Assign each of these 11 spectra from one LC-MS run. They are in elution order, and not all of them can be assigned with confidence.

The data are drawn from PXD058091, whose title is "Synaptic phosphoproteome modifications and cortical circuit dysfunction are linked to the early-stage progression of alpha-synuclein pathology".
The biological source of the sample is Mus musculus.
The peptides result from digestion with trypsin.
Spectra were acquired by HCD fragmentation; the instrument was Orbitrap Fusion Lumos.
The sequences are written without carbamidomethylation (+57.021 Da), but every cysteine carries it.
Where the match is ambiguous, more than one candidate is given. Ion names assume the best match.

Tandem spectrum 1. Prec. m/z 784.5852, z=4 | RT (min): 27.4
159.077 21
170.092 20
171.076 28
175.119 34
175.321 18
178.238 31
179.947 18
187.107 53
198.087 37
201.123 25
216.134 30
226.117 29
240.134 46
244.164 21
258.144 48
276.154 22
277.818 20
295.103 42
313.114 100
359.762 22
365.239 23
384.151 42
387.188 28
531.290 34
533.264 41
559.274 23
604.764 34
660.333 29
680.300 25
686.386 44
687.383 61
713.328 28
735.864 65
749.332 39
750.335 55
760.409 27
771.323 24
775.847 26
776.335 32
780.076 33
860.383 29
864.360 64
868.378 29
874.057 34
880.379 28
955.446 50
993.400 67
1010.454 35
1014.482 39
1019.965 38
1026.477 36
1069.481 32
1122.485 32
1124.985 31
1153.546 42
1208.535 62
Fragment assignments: y2 = 276.154, y4 = 533.264, y6 = 749.332, y7 = 864.360, y8 = 993.400, y10 = 1208.535, y10^2+ = 604.764, y2-18 = 258.144, y3-18 = 387.188, y17-98^2+ = 1010.454, b2-18 = 198.087, b3-17 = 313.114, b4-17 = 384.151, b8-18 = 771.323, prec-17^4+ = 780.076, y6 13C = 750.335
Proposed peptide: QSNASSDVEVEEKET[+79.9663]NVSKEDTDQEEK selected as M+1
Reliability: 0.65
Runners-up: QSNASS[+79.9663]DVEVEEKETNVSKEDTDQEEK selected as M+1 0.10; QSNAS[+79.9663]SDVEVEEKETNVSKEDTDQEEK selected as M+1 0.10
Protein's organism: Mus musculus

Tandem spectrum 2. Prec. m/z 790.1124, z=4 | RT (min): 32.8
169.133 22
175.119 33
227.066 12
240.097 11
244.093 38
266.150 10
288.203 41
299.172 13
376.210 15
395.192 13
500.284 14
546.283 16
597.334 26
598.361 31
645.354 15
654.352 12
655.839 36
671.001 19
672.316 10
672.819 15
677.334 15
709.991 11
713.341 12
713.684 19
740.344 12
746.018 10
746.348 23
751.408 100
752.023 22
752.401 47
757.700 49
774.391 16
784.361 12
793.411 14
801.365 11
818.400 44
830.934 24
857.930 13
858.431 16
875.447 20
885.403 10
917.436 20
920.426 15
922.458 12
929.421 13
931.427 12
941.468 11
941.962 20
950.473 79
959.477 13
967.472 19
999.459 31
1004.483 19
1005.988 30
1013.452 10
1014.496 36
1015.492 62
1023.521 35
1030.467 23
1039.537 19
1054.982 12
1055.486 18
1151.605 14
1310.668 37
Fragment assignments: y1 = 175.119, y4 = 500.284, y5 = 597.334, y5^2+ = 299.172, y6 = 654.352, y7 = 751.408, y7^2+ = 376.210, y10 = 1023.521, y11 = 1151.605, y15^2+ = 818.400, b6 = 672.316, b7 = 801.365, b8 = 929.421, y17-18^2+ = 917.436, y18-17^2+ = 967.472, y19-18^2+ = 1015.492
Proposed peptide: AKEVEN[+0.9840]EQT[+79.9663]PVSEPEEEKGSQPGPPVER
Reliability: 0.90
Runners-up: n/a
Cleavages seen: 11 of 27
Protein's organism: Mus musculus

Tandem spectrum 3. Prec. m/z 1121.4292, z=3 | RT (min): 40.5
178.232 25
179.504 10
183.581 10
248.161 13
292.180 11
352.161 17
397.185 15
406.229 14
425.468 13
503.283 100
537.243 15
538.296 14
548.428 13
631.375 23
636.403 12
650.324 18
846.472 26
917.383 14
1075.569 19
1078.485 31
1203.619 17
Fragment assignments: y2 = 248.161, y4 = 406.229, y5 = 503.283, y6 = 631.375, y8 = 846.472, y10 = 1075.569, y10^2+ = 538.296, y12 = 1203.619, b5-98 = 352.161, b7-98 = 537.243, b8-98 = 650.324
Proposed peptide: GT[+79.9663]GPGGQLQDLDCSS[+79.9663]S[+79.9663]DDEGATQNTKPSATK
Reliability: 0.25
Runners-up: GT[+79.9663]GPGGQLQDLDCS[+79.9663]SS[+79.9663]DDEGATQNTKPSATK 0.25; GT[+79.9663]GPGGQLQDLDCS[+79.9663]S[+79.9663]SDDEGATQNTKPSATK 0.25; GTGPGGQLQDLDCS[+79.9663]S[+79.9663]S[+79.9663]DDEGATQNTKPSATK 0.05
Protein's organism: Mus musculus

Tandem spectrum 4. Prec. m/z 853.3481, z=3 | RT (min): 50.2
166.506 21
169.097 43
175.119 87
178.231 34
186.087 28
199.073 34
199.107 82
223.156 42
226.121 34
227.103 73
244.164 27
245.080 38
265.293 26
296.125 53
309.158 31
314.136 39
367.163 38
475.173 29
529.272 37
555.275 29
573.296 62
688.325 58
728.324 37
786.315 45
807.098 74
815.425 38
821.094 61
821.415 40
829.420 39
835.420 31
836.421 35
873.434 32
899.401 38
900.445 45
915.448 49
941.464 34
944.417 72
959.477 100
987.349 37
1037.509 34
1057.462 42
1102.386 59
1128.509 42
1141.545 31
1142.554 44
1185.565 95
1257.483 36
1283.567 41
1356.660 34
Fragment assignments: y1 = 175.119, y6 = 786.315, y7 = 899.401, y9 = 1057.462, y11 = 1283.567, y13^2+ = 728.324, b10 = 987.349, b11 = 1102.386, y5-98 = 573.296, y6-98 = 688.325, y9-98 = 959.477, y11-98 = 1185.565, PES-18 internal = 296.125, PES internal = 314.136
Proposed peptide: TGPGEDEDGEDTAPESALDTS[+79.9663]LDR selected as M+1
Reliability: 0.65
Runners-up: TGPGEDEDGEDTAPESALDT[+79.9663]SLDR selected as M+1 0.25
Protein's organism: Mus musculus

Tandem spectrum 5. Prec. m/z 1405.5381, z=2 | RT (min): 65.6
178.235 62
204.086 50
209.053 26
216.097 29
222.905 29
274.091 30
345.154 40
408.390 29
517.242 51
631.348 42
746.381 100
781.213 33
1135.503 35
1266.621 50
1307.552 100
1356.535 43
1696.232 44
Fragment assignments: y5 = 631.348, y6 = 746.381, b2 = 216.097, b3-18 = 345.154, b5-18 = 517.242
Proposed peptide: NTFTAWSEEDS[+79.9663]DY[+79.9663]EIDDRDVNK selected as M+1
Reliability: 0.25
Runners-up: NTFTAWS[+79.9663]EEDS[+79.9663]DYEIDDRDVNK selected as M+1 0.15; NTFT[+79.9663]AWSEEDS[+79.9663]DYEIDDRDVNK selected as M+1 0.10

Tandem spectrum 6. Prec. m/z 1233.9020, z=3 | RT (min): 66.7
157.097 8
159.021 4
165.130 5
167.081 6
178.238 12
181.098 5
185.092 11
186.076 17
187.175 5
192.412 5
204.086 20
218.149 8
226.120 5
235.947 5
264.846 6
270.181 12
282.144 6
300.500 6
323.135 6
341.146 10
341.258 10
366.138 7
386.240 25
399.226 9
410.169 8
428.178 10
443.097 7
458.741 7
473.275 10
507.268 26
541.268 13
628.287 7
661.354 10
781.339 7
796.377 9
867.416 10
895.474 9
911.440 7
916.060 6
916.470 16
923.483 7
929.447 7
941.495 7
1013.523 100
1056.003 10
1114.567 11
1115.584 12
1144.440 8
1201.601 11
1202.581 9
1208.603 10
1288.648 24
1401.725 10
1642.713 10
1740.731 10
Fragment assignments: y2 = 218.149, y4 = 386.240, y5 = 473.275, y7 = 661.354, y10 = 916.470, y10^2+ = 458.741, y11 = 1013.523, y11^2+ = 507.268, y12 = 1114.567, y13 = 1201.601, y14 = 1288.648, y15 = 1401.725, y22^2+ = 1056.003, b2 = 157.097, b3 = 270.181, b10 = 941.495, b10-18 = 923.483, PS-18 internal = 167.081, PS internal = 185.092, PPS internal = 282.144, GIVE internal = 399.226
Proposed peptide: VGIVEPSSATSGDSDDAAPSSS[+79.9663]SILSSTPPSASTSPAAK selected as M+1
Reliability: 0.20
Runners-up: VGIVEPSSATSGDSDDAAPSSSS[+79.9663]ILSSTPPSASTSPAAK selected as M+1 0.20; VGIVEPSSATSGDSDDAAPSS[+79.9663]SSILSSTPPSASTSPAAK selected as M+1 0.20; VGIVEPSSATSGDSDDAAPS[+79.9663]SSSILSSTPPSASTSPAAK selected as M+1 0.20
Protein's organism: Mus musculus

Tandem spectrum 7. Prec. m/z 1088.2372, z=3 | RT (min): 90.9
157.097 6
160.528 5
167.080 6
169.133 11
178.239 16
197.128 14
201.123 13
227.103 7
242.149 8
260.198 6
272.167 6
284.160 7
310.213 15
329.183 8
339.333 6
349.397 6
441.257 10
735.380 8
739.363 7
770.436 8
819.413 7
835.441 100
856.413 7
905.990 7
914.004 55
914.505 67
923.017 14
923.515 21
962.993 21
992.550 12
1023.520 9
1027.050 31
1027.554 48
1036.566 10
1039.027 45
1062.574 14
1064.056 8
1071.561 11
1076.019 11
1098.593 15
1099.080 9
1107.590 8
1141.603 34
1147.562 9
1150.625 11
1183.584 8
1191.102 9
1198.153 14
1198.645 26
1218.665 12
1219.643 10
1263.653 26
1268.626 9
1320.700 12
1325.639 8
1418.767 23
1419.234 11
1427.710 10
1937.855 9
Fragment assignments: y9 = 835.441, y15^2+ = 739.363, y19^2+ = 962.993, b3 = 242.149, b4 = 329.183, y19-98^2+ = 914.004, y21-98^2+ = 1027.050, y22-98^2+ = 1062.574, y24-98^2+ = 1141.603, y25-98^2+ = 1198.153, SPV internal = 284.160, PVL internal = 310.213, y19-98^2+ 13C = 914.505, y21-98^2+ 13C = 1027.554, y25-98^2+ 13C = 1198.645
Proposed peptide: GALSPVLMLSAAPEPPPRPPPALS[+79.9663]PPGPGSAPR selected as M+1
Reliability: 0.40
Runners-up: n/a

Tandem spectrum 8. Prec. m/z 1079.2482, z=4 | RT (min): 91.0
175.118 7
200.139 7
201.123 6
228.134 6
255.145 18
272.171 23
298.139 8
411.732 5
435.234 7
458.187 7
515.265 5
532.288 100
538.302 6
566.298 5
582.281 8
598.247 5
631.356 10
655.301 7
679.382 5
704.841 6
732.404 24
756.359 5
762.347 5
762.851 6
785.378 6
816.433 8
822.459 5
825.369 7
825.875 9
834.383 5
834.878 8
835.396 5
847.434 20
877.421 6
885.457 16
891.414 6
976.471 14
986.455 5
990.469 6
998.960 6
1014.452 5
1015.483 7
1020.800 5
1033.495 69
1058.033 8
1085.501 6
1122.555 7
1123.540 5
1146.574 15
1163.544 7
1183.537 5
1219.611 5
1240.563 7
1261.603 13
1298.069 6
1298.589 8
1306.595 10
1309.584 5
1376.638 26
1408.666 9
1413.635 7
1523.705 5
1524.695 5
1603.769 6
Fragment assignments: y1 = 175.118, y2 = 272.171, y3 = 435.234, y4 = 532.288, y5 = 631.356, y6 = 732.404, y7 = 847.434, y8 = 976.471, y9 = 1033.495, y10 = 1146.574, y11 = 1261.603, y12 = 1376.638, y14 = 1603.769, b5 = 566.298, b6 = 679.382, b7 = 816.433, b11 = 1309.584, b11^2+ = 655.301, b12 = 1408.666, b12^2+ = 704.841, b13 = 1523.705, b13^2+ = 762.347, b15^2+ = 834.383, b18^2+ = 998.960, b25^2+ = 1306.595, y2-17 = 255.145, y4-17 = 515.265, y9-18 = 1015.483, b3-18 = 298.139, b8-98 = 885.457, b10-18 = 1163.544, b15-98^2+ = 785.378, b15-18^2+ = 825.369, b15-17^2+ = 825.875, b23-18^2+ = 1183.537, b24-17^2+ = 1240.563, b25-17^2+ = 1298.069, a5 = 538.302, QV-28 internal = 200.139, SI internal = 201.123, QV internal = 228.134, NIDD internal = 458.187, b13^2+ 13C = 762.851, b15^2+ 13C = 834.878
Proposed peptide: DSILHLHS[+79.9663]PTQVDSGITDN[+0.9840]GGGTLDVNIDDIGEDTVPYPR
Reliability: 0.80
Runners-up: DSILHLHS[+79.9663]PTQVDSGITDNGGGTLDVNIDDIGEDTVPYPR selected as M+1 0.05
Protein's organism: Mus musculus

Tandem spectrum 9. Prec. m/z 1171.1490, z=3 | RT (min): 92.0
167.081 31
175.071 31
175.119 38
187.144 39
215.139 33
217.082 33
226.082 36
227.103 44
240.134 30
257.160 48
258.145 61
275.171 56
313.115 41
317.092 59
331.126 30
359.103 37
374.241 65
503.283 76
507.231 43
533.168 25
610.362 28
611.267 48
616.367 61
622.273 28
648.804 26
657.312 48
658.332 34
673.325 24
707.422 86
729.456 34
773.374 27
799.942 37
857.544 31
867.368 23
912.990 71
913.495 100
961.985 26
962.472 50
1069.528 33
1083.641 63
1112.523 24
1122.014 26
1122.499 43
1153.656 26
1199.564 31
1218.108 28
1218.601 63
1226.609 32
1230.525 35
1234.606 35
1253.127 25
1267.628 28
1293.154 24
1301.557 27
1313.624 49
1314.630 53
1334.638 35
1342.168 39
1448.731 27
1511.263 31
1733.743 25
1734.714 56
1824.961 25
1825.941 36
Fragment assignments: y2 = 275.171, y3 = 374.241, y4 = 503.283, y5 = 616.367, y6 = 729.456, y7 = 857.544, y9 = 1083.641, y16^2+ = 961.985, b2 = 175.071, y2-18 = 257.160, y2-17 = 258.145, y14-98^2+ = 799.942, y16-98 = 1824.961, y16-98^2+ = 912.990, b3-18 = 317.092, b5-18 = 533.168, y16-98^2+ 13C = 913.495
Proposed peptide: SSCSEYS[+79.9663]PS[+79.9663]IESDPEGFEIS[+79.9663]PEKIIEVQK
Reliability: 0.40
Runners-up: SSCSEY[+79.9663]S[+79.9663]PSIESDPEGFEIS[+79.9663]PEKIIEVQK 0.15; SSCS[+79.9663]EYS[+79.9663]PSIESDPEGFEIS[+79.9663]PEKIIEVQK 0.10; SSCS[+79.9663]EYSPS[+79.9663]IESDPEGFEIS[+79.9663]PEKIIEVQK 0.05

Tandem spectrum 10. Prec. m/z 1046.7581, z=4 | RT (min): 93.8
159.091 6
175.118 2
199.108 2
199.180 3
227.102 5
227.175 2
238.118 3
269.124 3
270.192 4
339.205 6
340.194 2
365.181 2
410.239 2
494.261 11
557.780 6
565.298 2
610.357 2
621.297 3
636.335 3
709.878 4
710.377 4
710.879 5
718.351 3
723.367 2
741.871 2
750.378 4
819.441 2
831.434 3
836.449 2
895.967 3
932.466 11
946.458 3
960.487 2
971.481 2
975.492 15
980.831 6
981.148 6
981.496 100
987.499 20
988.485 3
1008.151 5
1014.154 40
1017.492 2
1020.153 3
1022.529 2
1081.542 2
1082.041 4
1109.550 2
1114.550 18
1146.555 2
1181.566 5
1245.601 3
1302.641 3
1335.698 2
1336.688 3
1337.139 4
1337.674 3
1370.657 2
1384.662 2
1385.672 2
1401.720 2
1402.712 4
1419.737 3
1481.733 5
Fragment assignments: y3^2+ = 199.108, y4 = 494.261, y6 = 718.351, y7 = 831.434, y8 = 946.458, y9 = 1017.492, y10 = 1114.550, y10^2+ = 557.780, y14 = 1481.733, y18^2+ = 932.466, b2 = 227.175, a2 = 199.180, immonium W = 159.091
Proposed peptide: LLPEPLQASLWS[+79.9663]PSAVCGMTTPPTSPGNVPADLSHPYSK selected as M+1
Reliability: 0.45
Runners-up: LLPEPLQASLWSPSAVCGMTT[+79.9663]PPTSPGNVPADLSHPYSK selected as M+1 0.15; LLPEPLQAS[+79.9663]LWSPSAVCGMTTPPTSPGNVPADLSHPYSK selected as M+1 0.10; LLPEPLQASLWSPS[+79.9663]AVCGMTTPPTSPGNVPADLSHPYSK selected as M+1 0.10
Protein's organism: Mus musculus

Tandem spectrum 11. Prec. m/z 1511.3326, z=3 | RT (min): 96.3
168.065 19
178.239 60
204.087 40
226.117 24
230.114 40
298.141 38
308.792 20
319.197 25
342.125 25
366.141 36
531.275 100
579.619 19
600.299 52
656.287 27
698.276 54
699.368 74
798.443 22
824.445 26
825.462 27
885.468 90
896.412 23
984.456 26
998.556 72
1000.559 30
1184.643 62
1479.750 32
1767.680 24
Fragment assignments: y3 = 319.197, y5 = 531.275, y6 = 698.276, y8 = 896.412, b2 = 230.114, b6 = 656.287, y6-98 = 600.299, y7-98 = 699.368, y9-98 = 885.468, y10-98 = 998.556, y12-98 = 1184.643, PQ internal = 226.117, EPA internal = 298.141, VVS[+79.9663] internal = 366.141
Proposed peptide: TQEPAEPQKDELLGFTDQS[+79.9663]FS[+79.9663]PEDAESLSVLSVVS[+79.9663]PDTAK
Reliability: 0.35
Runners-up: TQEPAEPQKDELLGFTDQSFS[+79.9663]PEDAES[+79.9663]LSVLSVVS[+79.9663]PDTAK 0.20; TQEPAEPQKDELLGFT[+79.9663]DQSFS[+79.9663]PEDAESLSVLSVVS[+79.9663]PDTAK 0.20